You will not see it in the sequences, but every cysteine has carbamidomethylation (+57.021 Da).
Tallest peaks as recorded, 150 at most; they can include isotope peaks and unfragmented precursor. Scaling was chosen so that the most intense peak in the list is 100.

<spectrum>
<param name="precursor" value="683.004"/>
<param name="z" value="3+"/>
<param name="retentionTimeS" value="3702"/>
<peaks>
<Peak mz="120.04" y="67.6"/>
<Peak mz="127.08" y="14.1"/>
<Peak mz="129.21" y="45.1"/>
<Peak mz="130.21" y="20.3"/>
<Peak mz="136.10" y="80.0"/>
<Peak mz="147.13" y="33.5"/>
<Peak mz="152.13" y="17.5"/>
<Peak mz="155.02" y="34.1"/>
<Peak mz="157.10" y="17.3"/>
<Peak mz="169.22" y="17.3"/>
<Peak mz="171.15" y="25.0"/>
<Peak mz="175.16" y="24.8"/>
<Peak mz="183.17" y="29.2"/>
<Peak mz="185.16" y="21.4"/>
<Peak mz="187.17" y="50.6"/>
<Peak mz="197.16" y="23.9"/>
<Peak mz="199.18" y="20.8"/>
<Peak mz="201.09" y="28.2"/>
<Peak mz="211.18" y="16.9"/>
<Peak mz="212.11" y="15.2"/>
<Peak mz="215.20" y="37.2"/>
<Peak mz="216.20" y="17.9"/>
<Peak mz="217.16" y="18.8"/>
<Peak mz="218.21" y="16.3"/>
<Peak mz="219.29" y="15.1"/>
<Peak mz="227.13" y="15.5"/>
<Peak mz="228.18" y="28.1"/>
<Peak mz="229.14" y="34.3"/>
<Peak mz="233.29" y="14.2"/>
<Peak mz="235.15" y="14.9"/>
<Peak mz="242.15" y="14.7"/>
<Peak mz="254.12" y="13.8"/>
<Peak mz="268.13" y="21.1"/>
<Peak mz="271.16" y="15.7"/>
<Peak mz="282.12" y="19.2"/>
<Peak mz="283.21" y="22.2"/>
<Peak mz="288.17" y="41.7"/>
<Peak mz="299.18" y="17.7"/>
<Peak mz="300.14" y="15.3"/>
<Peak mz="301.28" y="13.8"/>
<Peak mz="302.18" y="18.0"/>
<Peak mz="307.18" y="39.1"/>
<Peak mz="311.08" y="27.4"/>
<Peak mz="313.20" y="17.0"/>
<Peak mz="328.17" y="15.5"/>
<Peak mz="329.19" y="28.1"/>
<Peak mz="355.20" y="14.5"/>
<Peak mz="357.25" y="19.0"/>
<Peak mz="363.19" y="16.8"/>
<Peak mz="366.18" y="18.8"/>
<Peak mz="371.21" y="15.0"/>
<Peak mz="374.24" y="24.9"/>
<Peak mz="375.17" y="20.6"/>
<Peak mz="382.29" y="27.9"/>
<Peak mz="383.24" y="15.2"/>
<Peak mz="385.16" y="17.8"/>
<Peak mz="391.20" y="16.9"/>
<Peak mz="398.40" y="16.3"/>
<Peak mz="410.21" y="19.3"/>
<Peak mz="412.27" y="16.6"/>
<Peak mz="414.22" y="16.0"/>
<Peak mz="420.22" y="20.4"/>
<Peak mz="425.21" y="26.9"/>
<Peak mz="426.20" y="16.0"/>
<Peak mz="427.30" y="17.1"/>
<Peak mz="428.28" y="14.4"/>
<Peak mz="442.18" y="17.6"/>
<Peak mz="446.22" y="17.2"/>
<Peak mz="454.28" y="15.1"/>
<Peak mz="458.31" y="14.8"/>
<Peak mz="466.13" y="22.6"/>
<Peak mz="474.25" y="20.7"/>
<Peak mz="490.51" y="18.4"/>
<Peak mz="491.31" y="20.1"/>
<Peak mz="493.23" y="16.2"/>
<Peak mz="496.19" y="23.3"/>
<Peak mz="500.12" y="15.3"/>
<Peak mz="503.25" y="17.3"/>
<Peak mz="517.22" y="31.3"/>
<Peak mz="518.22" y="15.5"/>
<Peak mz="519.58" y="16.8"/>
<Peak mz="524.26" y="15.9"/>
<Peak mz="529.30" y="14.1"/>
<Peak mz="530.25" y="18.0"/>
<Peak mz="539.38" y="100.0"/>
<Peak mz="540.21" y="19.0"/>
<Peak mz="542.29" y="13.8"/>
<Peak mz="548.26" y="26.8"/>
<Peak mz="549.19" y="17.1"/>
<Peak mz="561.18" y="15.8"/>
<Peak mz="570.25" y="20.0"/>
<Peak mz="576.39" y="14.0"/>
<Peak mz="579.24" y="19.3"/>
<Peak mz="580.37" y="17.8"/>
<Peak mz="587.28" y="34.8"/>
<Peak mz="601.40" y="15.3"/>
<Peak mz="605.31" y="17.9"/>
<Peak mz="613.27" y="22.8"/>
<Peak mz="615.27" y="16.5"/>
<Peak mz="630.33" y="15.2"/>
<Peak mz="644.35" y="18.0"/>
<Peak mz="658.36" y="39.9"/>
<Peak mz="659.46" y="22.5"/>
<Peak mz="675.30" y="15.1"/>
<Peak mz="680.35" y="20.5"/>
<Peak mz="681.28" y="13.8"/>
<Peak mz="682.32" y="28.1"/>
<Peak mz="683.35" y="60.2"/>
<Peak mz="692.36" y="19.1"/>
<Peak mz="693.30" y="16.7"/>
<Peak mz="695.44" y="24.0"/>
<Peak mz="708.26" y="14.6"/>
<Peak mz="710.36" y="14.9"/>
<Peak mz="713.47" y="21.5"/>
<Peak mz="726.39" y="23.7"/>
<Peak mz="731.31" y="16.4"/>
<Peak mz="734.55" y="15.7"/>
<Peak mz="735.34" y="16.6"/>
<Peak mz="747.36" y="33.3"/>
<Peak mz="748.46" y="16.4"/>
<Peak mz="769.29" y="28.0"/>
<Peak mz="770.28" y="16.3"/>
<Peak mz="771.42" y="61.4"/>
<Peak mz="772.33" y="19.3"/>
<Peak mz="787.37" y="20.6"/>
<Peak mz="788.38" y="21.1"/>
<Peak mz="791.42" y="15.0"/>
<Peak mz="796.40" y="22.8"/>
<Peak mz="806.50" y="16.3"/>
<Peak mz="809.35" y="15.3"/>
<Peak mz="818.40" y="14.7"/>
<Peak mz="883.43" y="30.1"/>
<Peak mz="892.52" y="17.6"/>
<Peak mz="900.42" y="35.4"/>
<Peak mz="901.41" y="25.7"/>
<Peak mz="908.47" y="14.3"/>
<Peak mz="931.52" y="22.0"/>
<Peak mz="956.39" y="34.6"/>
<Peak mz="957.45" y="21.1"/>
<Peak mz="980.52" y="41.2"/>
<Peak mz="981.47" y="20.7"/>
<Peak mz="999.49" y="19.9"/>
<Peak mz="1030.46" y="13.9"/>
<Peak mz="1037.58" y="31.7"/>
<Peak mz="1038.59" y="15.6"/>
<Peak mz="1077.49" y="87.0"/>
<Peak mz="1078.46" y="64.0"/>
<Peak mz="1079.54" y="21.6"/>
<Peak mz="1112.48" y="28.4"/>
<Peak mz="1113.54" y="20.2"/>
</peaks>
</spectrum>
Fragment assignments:
147.13,y1
307.18,y2
420.22,y3
491.31,y4
548.26,y5
695.44,y6
796.40,y7
883.43,y8
980.52,y9
1077.49,y10
539.38,y10++
215.20,b2
328.17,b3
605.31,b5
129.21,y1-H2O
474.25,y4-NH3
197.16,b2-H2O
425.21,b4-NH3
735.34,b6-NH3
187.17,a2
120.04,immonium F
136.10,immonium Y
981.47,y9 isotope
1078.46,y10 isotope
Best match: ITINYFAM[Oxidation]PPSTFGAICK (almost certain)
Molecular formula: C94H143N21O26S2
Calculated monoisotopic mass: 2045.9955 Da
Share of listed intensity explained: 27%
Bond coverage: 13 of 17
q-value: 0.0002
Source protein: Glucose-6-phosphate 1-dehydrogenase (zwf, Q8XCJ6)
Protein positions: 112-129
Stretches of unproven order: I1-T2, N4-Y5, F6-M8

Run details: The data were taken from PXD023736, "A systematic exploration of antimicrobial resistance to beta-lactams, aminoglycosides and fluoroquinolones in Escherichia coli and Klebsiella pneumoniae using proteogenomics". The sample comes from Escherichia coli. Sample conditions: material: cell pellet; medium: Mueller-Hinton II broth; time: overnight culture. Protease used: trypsin. Mass spectrometer: Orbitrap Fusion Lumos. Fragmentation method: HCD. Fragments were measured at unit resolution, so match them within 0.5 m/z.